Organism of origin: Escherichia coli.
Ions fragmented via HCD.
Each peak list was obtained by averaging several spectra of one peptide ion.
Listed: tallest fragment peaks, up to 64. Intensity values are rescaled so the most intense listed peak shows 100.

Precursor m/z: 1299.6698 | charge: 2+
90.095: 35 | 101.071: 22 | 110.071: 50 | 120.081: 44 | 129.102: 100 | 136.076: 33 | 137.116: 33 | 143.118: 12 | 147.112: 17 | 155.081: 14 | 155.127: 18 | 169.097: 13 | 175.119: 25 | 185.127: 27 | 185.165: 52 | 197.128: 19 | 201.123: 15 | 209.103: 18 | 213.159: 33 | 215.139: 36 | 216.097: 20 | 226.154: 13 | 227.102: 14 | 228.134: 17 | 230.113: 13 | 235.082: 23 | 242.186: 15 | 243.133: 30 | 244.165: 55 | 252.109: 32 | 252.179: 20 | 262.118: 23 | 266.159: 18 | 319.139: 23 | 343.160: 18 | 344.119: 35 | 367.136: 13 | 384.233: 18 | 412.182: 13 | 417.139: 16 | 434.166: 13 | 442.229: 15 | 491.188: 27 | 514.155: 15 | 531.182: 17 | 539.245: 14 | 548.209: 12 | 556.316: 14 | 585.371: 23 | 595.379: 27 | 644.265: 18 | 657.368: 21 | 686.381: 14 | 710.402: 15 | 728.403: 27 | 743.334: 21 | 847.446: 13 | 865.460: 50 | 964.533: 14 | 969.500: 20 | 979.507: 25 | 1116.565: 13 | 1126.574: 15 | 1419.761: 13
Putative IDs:
1) VINDNFGIIEGLM[+15.9949]TTVHATTATQK[+8.0142] | high, 90%
Modifications: oxidation on M13 and a heavy SILAC label on K24 | Bonds covered: 9 of 23
Peak annotations: 101.071 is imm(Q); 110.071 is imm(H); 120.081 is imm(F); 137.116 is y1-H2O; 155.127 is y1; 185.165 is a2; 213.159 is b2; 266.159 is y2-NH3; 319.139 is internal-NFG; 343.160 is internal-IND; 344.119 is internal-NDN; 384.233 is y3; 434.166 is internal-DNFG; 442.229 is b4; 491.188 is internal-NDNF; 539.245 is b5-NH3; 556.316 is y5; 657.368 is y6; 728.403 is y7; 743.334 is b7-NH3; 847.446 is y8-H2O; 865.460 is y8; 964.533 is y9; 969.500 is b9-NH3; 1419.761 is y14-CH4SO